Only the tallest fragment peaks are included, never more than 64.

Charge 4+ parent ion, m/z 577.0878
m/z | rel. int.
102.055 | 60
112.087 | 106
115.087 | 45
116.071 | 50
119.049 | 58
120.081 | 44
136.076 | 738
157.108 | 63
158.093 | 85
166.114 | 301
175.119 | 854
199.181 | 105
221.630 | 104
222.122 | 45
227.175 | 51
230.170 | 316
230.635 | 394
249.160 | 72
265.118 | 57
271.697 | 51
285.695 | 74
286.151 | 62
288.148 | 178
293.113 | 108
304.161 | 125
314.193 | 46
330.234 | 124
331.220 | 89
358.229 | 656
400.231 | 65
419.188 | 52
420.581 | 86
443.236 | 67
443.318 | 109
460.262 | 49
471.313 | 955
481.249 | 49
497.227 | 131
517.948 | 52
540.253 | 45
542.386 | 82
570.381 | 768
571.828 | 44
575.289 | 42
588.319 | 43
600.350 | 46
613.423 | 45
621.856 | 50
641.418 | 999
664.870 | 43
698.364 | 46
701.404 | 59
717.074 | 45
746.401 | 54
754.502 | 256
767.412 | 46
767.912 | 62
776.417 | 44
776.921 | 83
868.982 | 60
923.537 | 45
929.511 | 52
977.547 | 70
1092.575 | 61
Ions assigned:
y1 +R	175.119
y2 +R	331.220
y2++	166.114
y3 +E	460.262
y3++	230.635
y4 +D	575.289
y4++	288.148
y8+++	420.581
y10++ +YE	776.417
y10+++	517.948
b1 +(tmt)-Q	358.229
b2 +L	471.313
b3 +V	570.381
b4 +A	641.418
b5 +I	754.502
b12++	923.537
y1-H2O	157.108
y1-NH3	158.093
y2-NH3	314.193
y3-NH3	443.236
y3-H2O++	221.630
y3-NH3++	222.122
y7-H2O++	571.828
y8-NH3++	621.856
y10-H2O++	767.412
y10-NH3++	767.912
a1	330.234
a2	443.318
a3	542.386
a4	613.423
int YE-CO	265.118
int ER	286.151
int YE	293.113
int K(tmt)DD	588.319
int LK(tmt)DD	701.404
Imm-E	102.055
Imm-R-NH3	112.087
Imm-Y	136.076
cleaved tag	230.170
Likeliest peptide: (tmt)-QLVAIYEVLK(tmt)DDERR (99%)
PTMs: a TMT 6/10/11-plex tag on the N-terminus and a TMT 6/10/11-plex tag on K10
Calculated mass: 2304.3207 Da
Error: +0.6 ppm
Bond coverage: 10 of 14
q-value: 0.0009
From protein: DnaJ homolog subfamily C member 1 (Dnajc1, Q61712)
Protein positions: 104-118
Observed mass: 2304.322 Da
Residues the ladder does not order: Y6-E7, V8-D11

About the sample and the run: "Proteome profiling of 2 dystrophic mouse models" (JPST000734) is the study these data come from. The sample analysed here came from Mus musculus. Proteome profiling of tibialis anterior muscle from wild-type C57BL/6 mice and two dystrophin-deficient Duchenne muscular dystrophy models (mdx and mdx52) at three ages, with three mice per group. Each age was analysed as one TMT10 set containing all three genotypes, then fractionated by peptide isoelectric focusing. The sample: strain: C57BL/6 background; material: tibialis anterior muscle; health: mixed: healthy and Duchenne muscular dystrophy models; multiplexed genotypes: wild type, mdx, mdx52 (3 mice each); fraction: IEF fraction 72. The peptides come from proteins digested with trypsin. Acquisition details: instrument Q Exactive, fragmentation HCD.